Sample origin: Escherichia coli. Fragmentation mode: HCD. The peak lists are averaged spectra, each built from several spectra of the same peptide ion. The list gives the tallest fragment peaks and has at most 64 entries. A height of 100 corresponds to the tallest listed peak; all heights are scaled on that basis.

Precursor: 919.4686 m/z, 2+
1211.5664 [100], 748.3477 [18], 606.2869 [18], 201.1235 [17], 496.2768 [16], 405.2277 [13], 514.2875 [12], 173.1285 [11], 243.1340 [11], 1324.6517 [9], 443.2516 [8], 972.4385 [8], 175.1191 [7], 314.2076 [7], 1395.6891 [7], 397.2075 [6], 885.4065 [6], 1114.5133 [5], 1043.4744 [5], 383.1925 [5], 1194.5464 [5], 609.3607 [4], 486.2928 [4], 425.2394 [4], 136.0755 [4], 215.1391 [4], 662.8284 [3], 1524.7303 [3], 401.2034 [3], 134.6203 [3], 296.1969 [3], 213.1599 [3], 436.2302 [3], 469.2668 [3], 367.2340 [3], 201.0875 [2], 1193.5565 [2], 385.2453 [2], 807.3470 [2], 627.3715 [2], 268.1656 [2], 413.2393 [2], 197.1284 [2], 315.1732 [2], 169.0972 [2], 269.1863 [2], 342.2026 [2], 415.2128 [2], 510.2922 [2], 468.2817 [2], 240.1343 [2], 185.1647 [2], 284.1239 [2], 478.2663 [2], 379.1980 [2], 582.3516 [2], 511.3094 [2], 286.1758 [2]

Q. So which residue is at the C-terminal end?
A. Arginine (R).

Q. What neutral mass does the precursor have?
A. 1836.923 Da, the result of (m/z minus 1.00728) times 2.

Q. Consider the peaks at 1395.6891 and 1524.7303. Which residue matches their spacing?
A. Measured gap 129.0412 versus residue mass 129.0426: a match to glutamate (E).

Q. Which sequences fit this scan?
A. TVLEALPAASHPMDVMR (99%)

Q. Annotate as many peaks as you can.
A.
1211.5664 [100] y11, 748.3477 [18] y6, 606.2869 [18] y11++, 201.1235 [17] b2, 496.2768 [16] b5-H2O, 405.2277 [13] y3, 514.2875 [12] b5, 173.1285 [11] a2, 243.1340 [11] LE internal, 1324.6517 [9] y12, 443.2516 [8] b4, 972.4385 [8] y8, 175.1191 [7] y1, 314.2076 [7] b3, 1395.6891 [7] y13, 397.2075 [6] ?, 885.4065 [6] y7, 1114.5133 [5] y10, 1043.4744 [5] y9, 383.1925 [5] ?, 1194.5464 [5] y11-NH3, 609.3607 [4] b6-H2O, 486.2928 [4] a5, 425.2394 [4] b4-H2O, 136.0755 [4] ?, 215.1391 [4] LE-CO internal, 662.8284 [3] y12++, 1524.7303 [3] y14, 401.2034 [3] ?, 134.6203 [3] ?, 296.1969 [3] b3-H2O, 213.1599 [3] VL internal, 436.2302 [3] ?, 469.2668 [3] ?, 367.2340 [3] ?, 201.0875 [2] EA internal, 1193.5565 [2] y11-H2O, 385.2453 [2] ?, 807.3470 [2] ?, 627.3715 [2] b6, 268.1656 [2] ?, 413.2393 [2] VLEA internal, 197.1284 [2] ?, 315.1732 [2] ?, 169.0972 [2] PA internal, 269.1863 [2] ?, 342.2026 [2] VLE internal, 415.2128 [2] ?, 510.2922 [2] ?, 468.2817 [2] ?, 240.1343 [2] PAA internal, 185.1647 [2] VL-CO internal, 284.1239 [2] ?, 478.2663 [2] ?, 379.1980 [2] ?, 582.3516 [2] ?, 511.3094 [2] ?, 286.1758 [2] ?

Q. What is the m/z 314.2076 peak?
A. m/z 314.2076 = b3; the first 3 residues (TVL), charge 1+.

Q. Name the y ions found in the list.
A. y1, y3, y6, y7, y8, y9, y10, y11, y12, y13 and y14.

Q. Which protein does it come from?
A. 2-methylcitrate synthase (prpC, P31660), residues 95 to 111.

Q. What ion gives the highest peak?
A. The peak at m/z 1211.5664 is assigned to y11, which represents the last 11 residues (PAASHPMDVMR), charge 1+.